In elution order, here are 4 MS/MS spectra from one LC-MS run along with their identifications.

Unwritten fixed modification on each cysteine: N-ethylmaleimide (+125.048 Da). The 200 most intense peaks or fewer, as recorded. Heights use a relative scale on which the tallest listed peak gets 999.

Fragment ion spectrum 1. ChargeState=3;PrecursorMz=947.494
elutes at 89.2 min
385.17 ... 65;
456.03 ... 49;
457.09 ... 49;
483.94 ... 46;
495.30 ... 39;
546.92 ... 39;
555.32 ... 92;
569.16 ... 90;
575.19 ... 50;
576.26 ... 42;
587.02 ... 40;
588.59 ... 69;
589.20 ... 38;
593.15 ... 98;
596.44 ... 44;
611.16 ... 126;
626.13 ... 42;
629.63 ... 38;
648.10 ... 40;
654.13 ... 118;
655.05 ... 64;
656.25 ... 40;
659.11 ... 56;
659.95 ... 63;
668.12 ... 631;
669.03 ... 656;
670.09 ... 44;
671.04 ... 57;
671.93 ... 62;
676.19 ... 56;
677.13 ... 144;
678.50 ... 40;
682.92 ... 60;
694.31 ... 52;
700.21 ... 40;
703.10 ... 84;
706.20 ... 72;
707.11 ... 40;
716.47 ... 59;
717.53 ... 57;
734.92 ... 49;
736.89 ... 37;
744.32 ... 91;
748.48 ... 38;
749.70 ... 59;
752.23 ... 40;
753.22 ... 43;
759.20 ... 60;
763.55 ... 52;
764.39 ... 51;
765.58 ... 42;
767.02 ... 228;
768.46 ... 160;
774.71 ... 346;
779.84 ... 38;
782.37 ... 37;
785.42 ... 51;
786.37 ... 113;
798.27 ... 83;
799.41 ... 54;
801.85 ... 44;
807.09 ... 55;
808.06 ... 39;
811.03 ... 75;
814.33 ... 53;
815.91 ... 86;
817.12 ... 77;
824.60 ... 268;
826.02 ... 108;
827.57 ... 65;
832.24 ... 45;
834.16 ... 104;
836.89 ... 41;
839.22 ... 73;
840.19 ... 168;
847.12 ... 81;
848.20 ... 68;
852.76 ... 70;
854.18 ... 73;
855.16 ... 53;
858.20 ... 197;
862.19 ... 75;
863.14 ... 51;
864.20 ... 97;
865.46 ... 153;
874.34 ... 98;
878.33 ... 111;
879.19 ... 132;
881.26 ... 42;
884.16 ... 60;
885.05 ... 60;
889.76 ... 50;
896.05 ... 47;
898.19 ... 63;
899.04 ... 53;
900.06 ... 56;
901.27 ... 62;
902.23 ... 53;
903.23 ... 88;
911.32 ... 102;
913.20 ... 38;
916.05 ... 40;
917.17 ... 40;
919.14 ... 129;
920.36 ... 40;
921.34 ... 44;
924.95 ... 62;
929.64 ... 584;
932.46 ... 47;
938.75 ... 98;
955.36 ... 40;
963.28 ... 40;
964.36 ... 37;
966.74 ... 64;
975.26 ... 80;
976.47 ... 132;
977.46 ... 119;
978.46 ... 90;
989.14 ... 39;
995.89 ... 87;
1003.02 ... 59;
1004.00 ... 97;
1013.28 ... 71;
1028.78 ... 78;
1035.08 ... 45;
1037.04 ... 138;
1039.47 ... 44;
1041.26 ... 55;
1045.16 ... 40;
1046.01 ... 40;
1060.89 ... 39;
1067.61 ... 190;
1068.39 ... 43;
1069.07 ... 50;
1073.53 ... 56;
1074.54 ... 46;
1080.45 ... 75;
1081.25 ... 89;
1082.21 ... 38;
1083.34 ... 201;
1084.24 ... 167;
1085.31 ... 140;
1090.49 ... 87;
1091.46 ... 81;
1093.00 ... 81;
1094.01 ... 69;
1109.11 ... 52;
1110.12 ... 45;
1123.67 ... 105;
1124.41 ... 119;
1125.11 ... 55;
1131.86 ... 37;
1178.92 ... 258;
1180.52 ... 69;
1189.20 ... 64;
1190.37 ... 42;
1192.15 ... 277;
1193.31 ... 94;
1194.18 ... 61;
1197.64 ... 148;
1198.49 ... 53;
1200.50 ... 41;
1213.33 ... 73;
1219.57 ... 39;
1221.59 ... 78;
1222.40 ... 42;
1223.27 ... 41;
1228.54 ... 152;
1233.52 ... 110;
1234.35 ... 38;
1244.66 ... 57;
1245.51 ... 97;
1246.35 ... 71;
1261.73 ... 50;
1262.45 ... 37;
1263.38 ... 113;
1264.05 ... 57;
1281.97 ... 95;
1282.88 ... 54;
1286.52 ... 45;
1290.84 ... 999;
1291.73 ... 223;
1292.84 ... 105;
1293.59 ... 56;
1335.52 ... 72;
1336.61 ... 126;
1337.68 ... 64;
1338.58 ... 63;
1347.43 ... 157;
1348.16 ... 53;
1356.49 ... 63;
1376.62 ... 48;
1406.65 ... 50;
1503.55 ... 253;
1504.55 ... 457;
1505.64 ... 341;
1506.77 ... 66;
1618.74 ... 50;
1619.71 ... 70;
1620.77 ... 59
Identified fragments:
b23++	1290.84
b12++ or b18+++	669.03
b17-H2O++	929.64
b14++	774.71
y10 or y21++	1192.15
b15++	824.60
y13	1503.55
b7	767.02
b19++	1067.61
b21++	1197.64
y18++	1037.04
b11++	611.16
b6	654.13
y15++	878.33
b20++	1123.67
y7	834.16
b17++	938.75
y5	593.15
b8	854.18
y6	706.20
b6 13C	655.05
b4	456.03
y8	963.28
y6 13C	707.11
b9	955.36
Proposed sequence: RLDAVVLSTQ[+0.9840]HDPDVTQEQIFADIK with an M+1 precursor
Assignment confidence: high
Mods: deamidation on Q10 | Formula: C124H199N33O43 | Explained intensity: 28% | Bond coverage: 16 of 24

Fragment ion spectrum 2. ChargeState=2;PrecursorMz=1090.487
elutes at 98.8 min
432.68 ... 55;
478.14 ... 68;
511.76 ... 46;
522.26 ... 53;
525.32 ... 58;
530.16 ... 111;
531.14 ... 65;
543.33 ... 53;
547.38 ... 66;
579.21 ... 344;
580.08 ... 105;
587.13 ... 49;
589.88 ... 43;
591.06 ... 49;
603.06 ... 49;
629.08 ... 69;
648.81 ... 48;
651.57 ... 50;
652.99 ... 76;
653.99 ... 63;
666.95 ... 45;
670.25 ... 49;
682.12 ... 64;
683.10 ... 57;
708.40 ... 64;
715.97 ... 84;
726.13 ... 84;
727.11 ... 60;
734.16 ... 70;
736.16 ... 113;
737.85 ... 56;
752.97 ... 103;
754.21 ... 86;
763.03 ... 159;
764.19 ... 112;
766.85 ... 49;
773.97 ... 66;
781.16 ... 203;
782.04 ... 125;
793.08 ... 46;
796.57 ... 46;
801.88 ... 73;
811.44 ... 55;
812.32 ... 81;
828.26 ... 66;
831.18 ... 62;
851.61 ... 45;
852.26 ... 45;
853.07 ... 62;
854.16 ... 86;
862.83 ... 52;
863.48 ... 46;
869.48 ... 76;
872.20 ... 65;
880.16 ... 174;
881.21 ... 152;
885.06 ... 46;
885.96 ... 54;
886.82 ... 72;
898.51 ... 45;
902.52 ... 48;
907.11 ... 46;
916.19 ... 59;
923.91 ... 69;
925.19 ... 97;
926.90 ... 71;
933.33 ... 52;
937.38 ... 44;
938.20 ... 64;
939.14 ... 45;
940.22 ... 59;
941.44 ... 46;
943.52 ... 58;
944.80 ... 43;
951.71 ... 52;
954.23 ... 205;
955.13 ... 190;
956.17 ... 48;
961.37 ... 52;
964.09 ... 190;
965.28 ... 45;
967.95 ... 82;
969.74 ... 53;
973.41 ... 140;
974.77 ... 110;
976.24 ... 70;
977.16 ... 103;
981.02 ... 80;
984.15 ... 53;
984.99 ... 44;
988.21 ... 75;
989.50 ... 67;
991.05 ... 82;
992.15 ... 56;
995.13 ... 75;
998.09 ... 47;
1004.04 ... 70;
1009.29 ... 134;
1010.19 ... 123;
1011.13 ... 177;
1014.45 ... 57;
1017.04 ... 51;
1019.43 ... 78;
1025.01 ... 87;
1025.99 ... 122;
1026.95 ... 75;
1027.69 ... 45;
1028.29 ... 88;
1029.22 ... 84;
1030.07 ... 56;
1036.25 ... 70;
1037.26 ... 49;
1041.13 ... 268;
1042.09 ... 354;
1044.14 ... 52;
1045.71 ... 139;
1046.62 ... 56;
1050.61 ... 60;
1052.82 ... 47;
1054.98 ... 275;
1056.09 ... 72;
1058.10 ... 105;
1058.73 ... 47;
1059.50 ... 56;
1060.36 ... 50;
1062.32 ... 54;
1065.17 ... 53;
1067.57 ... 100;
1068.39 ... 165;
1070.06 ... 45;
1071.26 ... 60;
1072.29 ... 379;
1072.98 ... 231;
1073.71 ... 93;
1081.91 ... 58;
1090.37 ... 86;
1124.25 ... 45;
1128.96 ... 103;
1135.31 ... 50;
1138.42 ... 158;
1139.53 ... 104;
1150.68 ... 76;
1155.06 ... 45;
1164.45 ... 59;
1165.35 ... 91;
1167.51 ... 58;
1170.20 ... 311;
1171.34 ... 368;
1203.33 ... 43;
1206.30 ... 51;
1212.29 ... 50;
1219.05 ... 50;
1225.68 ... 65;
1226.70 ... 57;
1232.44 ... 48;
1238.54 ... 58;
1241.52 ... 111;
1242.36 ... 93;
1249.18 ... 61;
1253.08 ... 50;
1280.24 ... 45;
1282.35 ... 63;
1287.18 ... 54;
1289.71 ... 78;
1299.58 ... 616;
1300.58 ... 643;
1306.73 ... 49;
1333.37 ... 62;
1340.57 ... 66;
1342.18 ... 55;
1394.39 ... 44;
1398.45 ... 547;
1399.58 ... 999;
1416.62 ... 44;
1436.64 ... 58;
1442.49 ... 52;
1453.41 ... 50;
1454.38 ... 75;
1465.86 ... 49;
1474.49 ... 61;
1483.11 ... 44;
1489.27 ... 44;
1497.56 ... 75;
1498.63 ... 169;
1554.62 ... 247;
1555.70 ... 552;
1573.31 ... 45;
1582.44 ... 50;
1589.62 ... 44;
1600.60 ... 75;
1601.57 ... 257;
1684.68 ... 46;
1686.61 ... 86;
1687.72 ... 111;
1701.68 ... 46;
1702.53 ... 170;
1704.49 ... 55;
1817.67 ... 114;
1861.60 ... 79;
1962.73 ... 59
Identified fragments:
y10	1299.58
y11	1398.45
y5	579.21
y9	1170.20
y8	1041.13
y13	1554.62
y7	954.23
b7	781.16
b8	880.16
b7-H2O	763.03
b10	1138.42
b9	1009.29
b7 13C	782.04
y5 13C	580.08
b10 13C	1139.53
y6	726.13
y12	1497.56
b13	1600.60
b4	478.14
b6	682.12
b13-H2O	1582.44
b12	1453.41
y14	1701.68
a8	852.26
Proposed sequence: YAQDFGVVEESCFPYTAK with an M+1 precursor
Assignment confidence: very high
Mods: only the fixed ones | Formula: C100H139N21O32S | Explained intensity: 21% | Bond coverage: 10 of 17 | Protein: Dipeptidyl peptidase 1 (Ctsc, P97821) | Species: Mus musculus

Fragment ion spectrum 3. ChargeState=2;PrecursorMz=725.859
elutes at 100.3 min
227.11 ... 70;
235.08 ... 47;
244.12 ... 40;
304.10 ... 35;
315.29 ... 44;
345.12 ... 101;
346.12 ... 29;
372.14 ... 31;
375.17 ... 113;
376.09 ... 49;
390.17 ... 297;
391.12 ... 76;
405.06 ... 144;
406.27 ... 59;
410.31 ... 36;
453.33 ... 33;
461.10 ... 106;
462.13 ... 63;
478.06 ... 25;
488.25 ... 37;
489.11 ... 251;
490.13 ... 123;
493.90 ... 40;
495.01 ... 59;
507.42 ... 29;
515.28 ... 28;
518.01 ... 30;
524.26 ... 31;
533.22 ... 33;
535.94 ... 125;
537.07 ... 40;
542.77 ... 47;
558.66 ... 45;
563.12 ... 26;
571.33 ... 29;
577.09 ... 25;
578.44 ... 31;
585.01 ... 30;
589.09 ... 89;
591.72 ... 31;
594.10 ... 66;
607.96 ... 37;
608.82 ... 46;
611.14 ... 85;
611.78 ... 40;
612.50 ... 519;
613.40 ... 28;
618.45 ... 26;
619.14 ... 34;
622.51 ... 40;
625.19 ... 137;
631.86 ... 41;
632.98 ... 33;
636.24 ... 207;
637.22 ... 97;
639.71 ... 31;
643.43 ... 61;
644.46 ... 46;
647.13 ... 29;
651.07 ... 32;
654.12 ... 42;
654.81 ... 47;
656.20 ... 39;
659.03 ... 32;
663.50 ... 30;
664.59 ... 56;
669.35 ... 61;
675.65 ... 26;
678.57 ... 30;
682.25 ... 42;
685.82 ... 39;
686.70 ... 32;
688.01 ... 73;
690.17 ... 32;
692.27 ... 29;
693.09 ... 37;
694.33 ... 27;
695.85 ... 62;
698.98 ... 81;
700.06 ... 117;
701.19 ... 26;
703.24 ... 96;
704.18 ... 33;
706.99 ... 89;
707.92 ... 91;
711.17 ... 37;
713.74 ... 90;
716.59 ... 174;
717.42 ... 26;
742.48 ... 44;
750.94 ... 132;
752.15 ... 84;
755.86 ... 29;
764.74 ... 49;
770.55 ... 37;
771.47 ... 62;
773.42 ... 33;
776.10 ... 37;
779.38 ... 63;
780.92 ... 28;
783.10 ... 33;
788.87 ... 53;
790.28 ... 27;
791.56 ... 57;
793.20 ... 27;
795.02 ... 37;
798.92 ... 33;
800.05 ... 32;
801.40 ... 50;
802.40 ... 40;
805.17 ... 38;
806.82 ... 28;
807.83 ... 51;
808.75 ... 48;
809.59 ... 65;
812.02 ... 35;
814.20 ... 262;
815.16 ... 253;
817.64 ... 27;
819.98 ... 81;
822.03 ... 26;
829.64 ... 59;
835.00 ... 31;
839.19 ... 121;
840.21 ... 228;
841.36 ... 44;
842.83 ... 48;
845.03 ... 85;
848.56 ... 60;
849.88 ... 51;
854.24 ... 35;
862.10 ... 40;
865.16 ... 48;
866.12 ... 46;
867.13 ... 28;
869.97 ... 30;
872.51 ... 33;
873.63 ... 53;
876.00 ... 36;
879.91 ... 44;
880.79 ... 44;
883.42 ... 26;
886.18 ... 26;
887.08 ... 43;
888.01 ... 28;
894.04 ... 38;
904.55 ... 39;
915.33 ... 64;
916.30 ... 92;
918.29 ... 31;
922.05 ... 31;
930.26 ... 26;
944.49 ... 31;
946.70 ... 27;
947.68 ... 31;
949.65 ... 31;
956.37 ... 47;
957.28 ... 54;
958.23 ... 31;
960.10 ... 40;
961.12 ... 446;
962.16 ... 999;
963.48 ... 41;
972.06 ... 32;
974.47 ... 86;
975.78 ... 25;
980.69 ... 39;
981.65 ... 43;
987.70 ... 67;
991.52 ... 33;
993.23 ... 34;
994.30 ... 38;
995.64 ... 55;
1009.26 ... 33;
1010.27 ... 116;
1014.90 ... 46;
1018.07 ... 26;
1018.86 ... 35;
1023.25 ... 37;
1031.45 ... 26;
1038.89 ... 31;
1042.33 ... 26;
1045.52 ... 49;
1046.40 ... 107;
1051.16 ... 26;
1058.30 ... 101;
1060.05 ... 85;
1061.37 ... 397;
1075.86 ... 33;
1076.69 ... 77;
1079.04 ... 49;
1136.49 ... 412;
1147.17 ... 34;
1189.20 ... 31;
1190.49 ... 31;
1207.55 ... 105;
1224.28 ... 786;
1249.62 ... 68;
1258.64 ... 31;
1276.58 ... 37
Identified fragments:
y9++	612.50
y7	961.12
b3	390.17
y6	814.20
b4	489.11
b5	636.24
y3	405.06
y4	535.94
a4	461.10
b5 13C	637.22
y5	698.98
b3 13C	391.12
b2	227.11
y4 13C	537.07
y2	304.10
Proposed sequence: LLYVFDYMTER with an M+1 precursor
Assignment confidence: very high
Mods: none | Formula: C68H100N14O19S | Explained intensity: 19% | Bond coverage: 8 of 10

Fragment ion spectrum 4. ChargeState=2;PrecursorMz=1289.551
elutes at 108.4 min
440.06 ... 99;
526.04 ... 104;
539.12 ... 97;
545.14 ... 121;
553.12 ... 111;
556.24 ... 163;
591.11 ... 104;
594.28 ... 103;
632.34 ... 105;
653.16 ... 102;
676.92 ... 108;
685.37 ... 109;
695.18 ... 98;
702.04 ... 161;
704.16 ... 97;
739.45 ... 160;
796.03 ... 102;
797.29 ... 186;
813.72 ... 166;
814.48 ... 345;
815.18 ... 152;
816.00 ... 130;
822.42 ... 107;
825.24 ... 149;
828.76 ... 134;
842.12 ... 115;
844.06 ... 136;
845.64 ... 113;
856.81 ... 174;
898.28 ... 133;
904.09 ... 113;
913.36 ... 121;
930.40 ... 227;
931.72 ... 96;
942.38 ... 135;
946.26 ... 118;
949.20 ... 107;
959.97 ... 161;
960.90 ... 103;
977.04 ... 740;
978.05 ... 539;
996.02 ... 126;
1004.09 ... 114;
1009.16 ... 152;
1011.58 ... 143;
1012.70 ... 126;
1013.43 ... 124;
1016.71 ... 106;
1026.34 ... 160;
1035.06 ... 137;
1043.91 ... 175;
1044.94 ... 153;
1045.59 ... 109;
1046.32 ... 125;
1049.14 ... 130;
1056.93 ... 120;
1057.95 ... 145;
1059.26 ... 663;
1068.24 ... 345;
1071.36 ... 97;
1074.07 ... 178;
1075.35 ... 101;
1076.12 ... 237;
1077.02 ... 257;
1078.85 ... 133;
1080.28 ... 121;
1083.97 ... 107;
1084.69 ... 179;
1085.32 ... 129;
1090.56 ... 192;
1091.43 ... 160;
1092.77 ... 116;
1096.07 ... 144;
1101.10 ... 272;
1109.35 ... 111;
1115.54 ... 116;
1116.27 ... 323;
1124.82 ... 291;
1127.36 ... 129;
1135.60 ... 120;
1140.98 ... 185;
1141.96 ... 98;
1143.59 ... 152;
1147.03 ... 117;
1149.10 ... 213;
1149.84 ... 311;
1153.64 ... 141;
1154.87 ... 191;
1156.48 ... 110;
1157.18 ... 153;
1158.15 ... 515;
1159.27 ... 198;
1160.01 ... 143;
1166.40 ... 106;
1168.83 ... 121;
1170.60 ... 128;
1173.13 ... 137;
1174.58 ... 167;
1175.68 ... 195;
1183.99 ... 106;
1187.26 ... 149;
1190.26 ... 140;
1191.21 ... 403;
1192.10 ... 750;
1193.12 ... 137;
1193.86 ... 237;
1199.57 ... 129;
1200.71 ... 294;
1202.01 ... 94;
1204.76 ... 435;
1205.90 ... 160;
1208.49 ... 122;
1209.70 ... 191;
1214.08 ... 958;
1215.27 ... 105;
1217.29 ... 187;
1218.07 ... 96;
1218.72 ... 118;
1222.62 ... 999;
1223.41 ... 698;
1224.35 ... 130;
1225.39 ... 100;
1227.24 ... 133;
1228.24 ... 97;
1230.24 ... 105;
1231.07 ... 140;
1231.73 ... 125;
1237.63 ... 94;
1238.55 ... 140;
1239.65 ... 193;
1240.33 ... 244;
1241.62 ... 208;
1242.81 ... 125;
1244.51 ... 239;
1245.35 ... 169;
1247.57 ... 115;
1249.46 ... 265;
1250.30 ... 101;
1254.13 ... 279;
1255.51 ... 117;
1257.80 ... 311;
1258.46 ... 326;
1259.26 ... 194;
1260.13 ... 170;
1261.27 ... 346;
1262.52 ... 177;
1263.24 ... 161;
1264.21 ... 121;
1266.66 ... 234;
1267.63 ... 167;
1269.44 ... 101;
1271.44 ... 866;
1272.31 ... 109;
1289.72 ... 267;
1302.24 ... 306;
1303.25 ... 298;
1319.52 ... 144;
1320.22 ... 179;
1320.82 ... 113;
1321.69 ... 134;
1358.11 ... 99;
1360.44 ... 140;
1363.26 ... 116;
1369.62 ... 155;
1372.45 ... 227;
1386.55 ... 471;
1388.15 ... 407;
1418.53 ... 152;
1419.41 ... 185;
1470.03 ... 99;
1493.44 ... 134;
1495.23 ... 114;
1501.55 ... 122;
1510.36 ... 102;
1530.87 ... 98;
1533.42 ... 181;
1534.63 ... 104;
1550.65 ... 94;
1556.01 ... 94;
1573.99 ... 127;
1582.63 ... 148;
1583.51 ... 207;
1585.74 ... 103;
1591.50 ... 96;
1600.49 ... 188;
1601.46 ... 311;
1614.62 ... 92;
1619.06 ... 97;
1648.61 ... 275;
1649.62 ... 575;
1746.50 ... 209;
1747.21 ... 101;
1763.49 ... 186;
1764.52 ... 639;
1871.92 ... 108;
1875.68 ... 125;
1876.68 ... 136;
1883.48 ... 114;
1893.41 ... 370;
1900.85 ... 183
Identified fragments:
b20++	1222.62
y7	977.04
y7 13C	978.05
b19++	1158.15
b12	1386.55
y9	1191.21
y17++	1068.24
b7 or y6	814.48
b11	1258.46
y13	1648.61
b16	1900.85
y12	1533.42
b5	556.24
b9-H2O	1026.34
y11	1418.53
b14-H2O	1582.63
y10	1319.52
b13	1501.55
b6	685.37
Proposed sequence: TLDLLEEDDDVQDVYHNWNED with an M+1 precursor
Assignment confidence: very high
Mods: none | Formula: C110H157N27O45 | Explained intensity: 16% | Bond coverage: 13 of 20

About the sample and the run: Proteins were proteolysed with trypsin. The fragmentation method was CID, and the measurements were made on Orbitrap Fusion Lumos. Fragment m/z values are accurate only to about 0.5.